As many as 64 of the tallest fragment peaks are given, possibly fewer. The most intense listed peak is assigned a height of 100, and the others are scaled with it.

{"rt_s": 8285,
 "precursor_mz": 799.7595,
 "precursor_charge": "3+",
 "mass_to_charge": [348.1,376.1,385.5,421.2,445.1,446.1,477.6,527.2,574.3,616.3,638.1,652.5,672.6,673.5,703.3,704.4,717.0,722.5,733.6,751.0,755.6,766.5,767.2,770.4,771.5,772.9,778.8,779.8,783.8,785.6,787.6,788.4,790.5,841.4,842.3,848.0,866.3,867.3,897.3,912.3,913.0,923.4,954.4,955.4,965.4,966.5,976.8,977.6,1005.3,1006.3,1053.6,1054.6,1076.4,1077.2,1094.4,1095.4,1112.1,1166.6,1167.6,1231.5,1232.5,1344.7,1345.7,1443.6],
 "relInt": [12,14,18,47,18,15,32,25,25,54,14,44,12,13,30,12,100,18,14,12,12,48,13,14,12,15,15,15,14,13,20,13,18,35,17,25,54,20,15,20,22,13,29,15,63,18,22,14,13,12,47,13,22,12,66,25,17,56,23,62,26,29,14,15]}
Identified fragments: {"445.1": "y5", "574.3": "y6", "703.3": "y7", "866.3": "y8", "965.4": "y9", "1094.4": "y10", "1231.5": "y11", "616.3": "y11(2+)", "1344.7": "y12", "1443.6": "y13", "722.5": "y13(2+)", "778.8": "y14(2+)", "770.4": "b5", "841.4": "b6", "421.2": "b6(2+)", "954.4": "b7", "1053.6": "b8", "1166.6": "b9", "652.5": "b10(2+)", "717.0": "b11(2+)", "766.5": "b12(2+)", "848.0": "b13(2+)", "1112.1": "b19(2+)", "976.8": "y18(2+) or b15(2+)", "1076.4": "y10-H2O or b18(2+)", "704.4": "y7 M+1", "842.3": "b6 M+1", "867.3": "y8 M+1", "955.4": "b7 M+1", "966.5": "y9 M+1", "1054.6": "b8 M+1", "1095.4": "y10 M+1", "1167.6": "b9 M+1", "1232.5": "y11 M+1", "1345.7": "y12 M+1"}
Peptide candidates: {"(tmt)-DTPLNAIVIHEVYEEGAAAR": "99%"}
Modified residues: a TMT 6/10/11-plex tag on the N-terminus
Error: +1.2 ppm
Explained intensity: 72%
Backbone bonds with an ion: 12 of 19
Stretches of unproven order: D1-N5, G16-A19

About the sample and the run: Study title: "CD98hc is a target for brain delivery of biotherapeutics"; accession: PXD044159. Taxon: Homo sapiens. The study engineers an Fc-based transport vehicle binding CD98hc (SLC3A2) to carry antibodies across the blood-brain barrier, and characterises its kinetics and biodistribution in knock-in mice and cynomolgus monkeys. These runs are TMT-multiplexed proteomics of isolated brain vessels (capillaries), likely used to profile membrane transporter targets such as CD98hc at the blood-brain barrier. The runs are two TMT sets, each split into 8 high-pH fractions. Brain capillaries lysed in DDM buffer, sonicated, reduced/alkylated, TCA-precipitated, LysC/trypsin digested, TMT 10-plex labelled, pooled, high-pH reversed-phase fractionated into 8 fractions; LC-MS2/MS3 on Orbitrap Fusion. Protease for the digest: trypsin. Fragment spectra were generated by CID and measured on Orbitrap Fusion. The fragment scans are low resolution (about ±0.5 m/z).